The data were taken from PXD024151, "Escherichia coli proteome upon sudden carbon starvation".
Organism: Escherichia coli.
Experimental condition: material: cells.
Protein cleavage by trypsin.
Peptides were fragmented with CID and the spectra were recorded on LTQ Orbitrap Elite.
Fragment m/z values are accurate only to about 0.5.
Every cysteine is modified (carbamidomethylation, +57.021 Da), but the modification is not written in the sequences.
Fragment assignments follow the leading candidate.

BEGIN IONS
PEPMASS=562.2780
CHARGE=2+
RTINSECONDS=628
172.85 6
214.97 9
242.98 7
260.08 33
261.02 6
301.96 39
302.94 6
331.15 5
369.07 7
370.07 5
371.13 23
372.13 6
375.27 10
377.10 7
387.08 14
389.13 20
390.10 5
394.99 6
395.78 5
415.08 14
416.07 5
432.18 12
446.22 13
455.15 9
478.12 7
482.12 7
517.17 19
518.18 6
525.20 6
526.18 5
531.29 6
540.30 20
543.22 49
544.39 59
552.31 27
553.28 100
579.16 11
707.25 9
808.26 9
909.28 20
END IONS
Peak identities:
mz,ion
377.10,y3
478.12,y4
579.16,y5
707.25,y6
808.26,y7
909.28,y8
455.15,y8(2+)
214.97,b2
446.22,y8-18(2+)
389.13,a4
517.17,a5
553.28,parent-18(2+)
Putative peptide: VDTTQTTTEK
Estimated probability: 0.99
Could also be: none
Mods: none; Theoretical neutral mass: 1122.5404 Da; Share of listed intensity explained: 37%; Precursor neutral mass: 1122.541 Da; Residues whose order the peaks leave open: V1-D2, T8-K10